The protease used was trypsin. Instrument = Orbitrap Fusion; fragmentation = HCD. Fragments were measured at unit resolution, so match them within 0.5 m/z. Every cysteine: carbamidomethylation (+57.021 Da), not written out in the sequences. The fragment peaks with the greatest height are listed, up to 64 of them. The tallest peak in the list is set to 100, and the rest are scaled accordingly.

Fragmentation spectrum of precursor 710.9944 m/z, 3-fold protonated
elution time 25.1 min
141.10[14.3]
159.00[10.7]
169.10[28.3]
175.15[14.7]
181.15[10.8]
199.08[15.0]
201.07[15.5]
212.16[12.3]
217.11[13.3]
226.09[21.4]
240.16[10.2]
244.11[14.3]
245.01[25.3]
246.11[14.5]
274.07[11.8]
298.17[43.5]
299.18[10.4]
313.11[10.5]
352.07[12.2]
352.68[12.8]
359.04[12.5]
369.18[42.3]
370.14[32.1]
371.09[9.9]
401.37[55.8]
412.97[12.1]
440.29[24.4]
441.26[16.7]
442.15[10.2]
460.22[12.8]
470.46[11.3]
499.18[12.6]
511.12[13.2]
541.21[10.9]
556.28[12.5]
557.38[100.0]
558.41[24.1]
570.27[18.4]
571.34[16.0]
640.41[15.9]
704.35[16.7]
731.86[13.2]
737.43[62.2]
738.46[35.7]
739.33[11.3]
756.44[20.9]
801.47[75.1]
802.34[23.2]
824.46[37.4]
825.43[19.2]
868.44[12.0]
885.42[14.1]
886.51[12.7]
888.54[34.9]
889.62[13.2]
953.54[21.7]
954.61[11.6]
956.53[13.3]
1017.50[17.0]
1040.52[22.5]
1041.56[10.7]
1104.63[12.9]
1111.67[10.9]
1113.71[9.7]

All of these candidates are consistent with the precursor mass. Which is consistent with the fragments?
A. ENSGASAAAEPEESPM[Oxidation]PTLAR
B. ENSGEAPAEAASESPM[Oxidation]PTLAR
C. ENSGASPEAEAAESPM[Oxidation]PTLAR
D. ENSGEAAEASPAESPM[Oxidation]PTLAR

ENSGEAPAEAASESPM[Oxidation]PTLAR, choice B. How many b and y ions does each candidate match? 12 for A, 16 for B, 12 for C and 12 for D.

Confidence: near certain
Peaks accounted for: 175.15 is y1 | 226.09 is b2-H2O | 244.11 is b2 | 313.11 is b3-H2O | 352.68 is y6 2+ | 401.37 is y7 2+ | 460.22 is y4 | 499.18 is b5-H2O | 557.38 is y5 | 558.41 is y5 isotope | 570.27 is b6-H2O | 704.35 is y6 | 756.44 is b8 | 801.47 is y7 | 802.34 is y7 isotope | 885.42 is b9 | 888.54 is y8 | 889.62 is y8 isotope | 956.53 is b10 | 1017.50 is y9 | 1104.63 is y10